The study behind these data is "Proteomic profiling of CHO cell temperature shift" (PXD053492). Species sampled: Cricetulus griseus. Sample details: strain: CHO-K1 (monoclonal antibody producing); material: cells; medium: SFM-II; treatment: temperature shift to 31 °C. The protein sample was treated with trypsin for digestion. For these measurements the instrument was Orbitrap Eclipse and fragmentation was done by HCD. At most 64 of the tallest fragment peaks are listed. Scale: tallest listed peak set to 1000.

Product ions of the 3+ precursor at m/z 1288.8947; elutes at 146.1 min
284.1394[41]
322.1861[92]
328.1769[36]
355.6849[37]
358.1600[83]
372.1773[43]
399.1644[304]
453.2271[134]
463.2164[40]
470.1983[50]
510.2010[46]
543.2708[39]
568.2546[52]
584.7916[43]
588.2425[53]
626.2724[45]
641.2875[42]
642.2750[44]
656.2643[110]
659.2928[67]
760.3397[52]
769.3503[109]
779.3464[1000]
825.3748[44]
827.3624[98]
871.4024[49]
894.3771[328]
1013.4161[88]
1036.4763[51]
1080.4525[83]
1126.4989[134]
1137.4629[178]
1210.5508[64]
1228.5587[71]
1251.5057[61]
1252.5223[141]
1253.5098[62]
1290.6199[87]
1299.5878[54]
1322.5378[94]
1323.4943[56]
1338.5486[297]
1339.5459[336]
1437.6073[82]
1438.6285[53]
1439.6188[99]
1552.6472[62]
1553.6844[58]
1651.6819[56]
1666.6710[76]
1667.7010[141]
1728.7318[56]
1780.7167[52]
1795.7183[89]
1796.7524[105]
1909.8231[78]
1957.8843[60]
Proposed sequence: DLEPWDAGELTASEELEALENDVSNGWDPNDMFR (confidence 99%)
Formula: C166H242N42O63S; Calculated mass: 3863.6745 Da; Intensity explained: 65%; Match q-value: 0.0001; Measured neutral mass: 3863.662 Da; Residues the ladder does not order: D1-E3, P4-W5, D6-A7, G8-E9, T11-L19, P29-N30, F33-R34
What each peak is:
284.1394[41] (int. PW)
322.1861[92] (y2)
328.1769[36] (?)
355.6849[37] (?)
358.1600[83] (b3)
372.1773[43] (int. EEL)
399.1644[304] (int. PWD)
453.2271[134] (y3)
463.2164[40] (?)
470.1983[50] (int. PWDA)
510.2010[46] (?)
543.2708[39] (?)
568.2546[52] (y4)
584.7916[43] (?)
588.2425[53] (?)
626.2724[45] (y10++)
641.2875[42] (b5)
642.2750[44] (?)
656.2643[110] (int. PWDAGE)
659.2928[67] (?)
760.3397[52] (?)
769.3503[109] (?)
779.3464[1000] (y6)
825.3748[44] (?)
827.3624[98] (b7)
871.4024[49] (?)
894.3771[328] (y7)
1013.4161[88] (b9)
1036.4763[51] (?)
1080.4525[83] (y8)
1126.4989[134] (b10)
1137.4629[178] (y9)
1210.5508[64] (?)
1228.5587[71] (?)
1251.5057[61] (y10)
1252.5223[141] (?)
1253.5098[62] (?)
1290.6199[87] (?)
1299.5878[54] (?)
1322.5378[94] (?)
1323.4943[56] (?)
1338.5486[297] (y11)
1339.5459[336] (y11 isotope)
1437.6073[82] (y12)
1438.6285[53] (?)
1439.6188[99] (?)
1552.6472[62] (y13)
1553.6844[58] (?)
1651.6819[56] (?)
1666.6710[76] (y14)
1667.7010[141] (?)
1728.7318[56] (?)
1780.7167[52] (?)
1795.7183[89] (y15)
1796.7524[105] (?)
1909.8231[78] (?)
1957.8843[60] (?)